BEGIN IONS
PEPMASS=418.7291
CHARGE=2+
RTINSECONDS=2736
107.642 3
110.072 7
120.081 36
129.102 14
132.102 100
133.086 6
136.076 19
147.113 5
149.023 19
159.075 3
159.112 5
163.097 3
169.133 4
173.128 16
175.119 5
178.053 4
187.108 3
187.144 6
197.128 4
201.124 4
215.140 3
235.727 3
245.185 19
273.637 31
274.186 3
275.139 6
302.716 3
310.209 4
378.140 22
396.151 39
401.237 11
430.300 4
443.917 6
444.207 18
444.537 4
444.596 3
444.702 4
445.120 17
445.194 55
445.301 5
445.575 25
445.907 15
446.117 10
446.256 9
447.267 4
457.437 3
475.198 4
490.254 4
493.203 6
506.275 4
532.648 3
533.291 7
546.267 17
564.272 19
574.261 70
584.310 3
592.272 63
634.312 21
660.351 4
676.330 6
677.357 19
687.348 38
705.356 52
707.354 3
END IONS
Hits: {"YMTPVIL": "fairly high, 85%"}
Mods: none | Formula: C40H65N7O10S | Cleavages seen: 4 of 6 | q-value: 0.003 | Source protein: Adenylate cyclase type 6 (ADCY6, O43306) | Species: Homo sapiens
Ions assigned:
- 132.102: y1
- 245.185: y2
- 396.151: b3
- 493.203: b4
- 592.272: b5
- 705.356: b6
- 378.140: b3-H2O
- 475.198: b4-H2O
- 574.261: b5-H2O
- 687.348: b6-H2O
- 677.357: a6
- 169.133: PV-CO internal
- 197.128: PV internal
- 310.209: PVI internal
- 136.076: imm. Y

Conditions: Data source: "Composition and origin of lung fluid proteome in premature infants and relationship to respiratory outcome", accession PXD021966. Organism(s): Homo sapiens. Global proteomics of tracheal aspirate and plasma from intubated extremely premature infants with lung injury, to find the composition and origin of lung fluid proteins and candidate biomarkers of later respiratory outcome. This deposit contains tracheal aspirate and plasma runs from different infants. The sample: material: tracheal aspirate; clinical group: intubated premature infant with lung injury. Proteins were proteolysed with trypsin. Note that the data were acquired on Q Exactive with HCD fragmentation.